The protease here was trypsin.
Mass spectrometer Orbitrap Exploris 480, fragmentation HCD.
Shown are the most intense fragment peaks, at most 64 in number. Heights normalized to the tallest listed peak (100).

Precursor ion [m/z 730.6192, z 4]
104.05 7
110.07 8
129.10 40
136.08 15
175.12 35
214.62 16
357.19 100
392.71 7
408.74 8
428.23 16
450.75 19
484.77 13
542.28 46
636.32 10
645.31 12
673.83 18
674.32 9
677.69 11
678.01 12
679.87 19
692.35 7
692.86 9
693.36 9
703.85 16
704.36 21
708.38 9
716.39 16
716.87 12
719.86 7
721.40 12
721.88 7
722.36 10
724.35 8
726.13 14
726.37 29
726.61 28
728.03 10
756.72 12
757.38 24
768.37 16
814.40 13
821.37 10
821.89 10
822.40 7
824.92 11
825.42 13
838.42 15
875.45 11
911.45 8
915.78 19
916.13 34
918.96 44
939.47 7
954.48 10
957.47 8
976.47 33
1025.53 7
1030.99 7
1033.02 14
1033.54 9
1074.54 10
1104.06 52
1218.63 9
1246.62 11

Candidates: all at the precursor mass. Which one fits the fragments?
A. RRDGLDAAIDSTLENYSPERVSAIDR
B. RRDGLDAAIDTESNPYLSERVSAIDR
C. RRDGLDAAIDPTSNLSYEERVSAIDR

Choice A, RRDGLDAAIDSTLENYSPERVSAIDR. b and y ions with a match: 22 for A, 14 for B and 15 for C.

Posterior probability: 99%
Peaks accounted for:
b6^2+	357.19
y20^2+	1104.06
b10^2+	542.28
y16^2+	918.96
y1	175.12
y17^2+	976.47
prec-NH3^4+	726.37
prec-NH3^4+ M+1	726.61
b14^2+	757.38
y12^2+ M+1	704.36
b25^3+	915.78
b8^2+	428.23
b3^2+	214.62
y13^2+	768.37
y12^2+	703.85
imm. Y	136.08
b8-NH3	838.42
y18^2+	1033.02
prec-H2O^4+	726.13
b9^2+	484.77
y14^2+ M+1	825.42
b15^2+	814.40
y14^2+	824.92
y23^2+	1246.62
y15^2+	875.45
b12^2+	636.32
b13^2+ M+1	693.36
b13^2+	692.86
y7^2+	408.74
y9-NH3	1025.53
b7^2+	392.71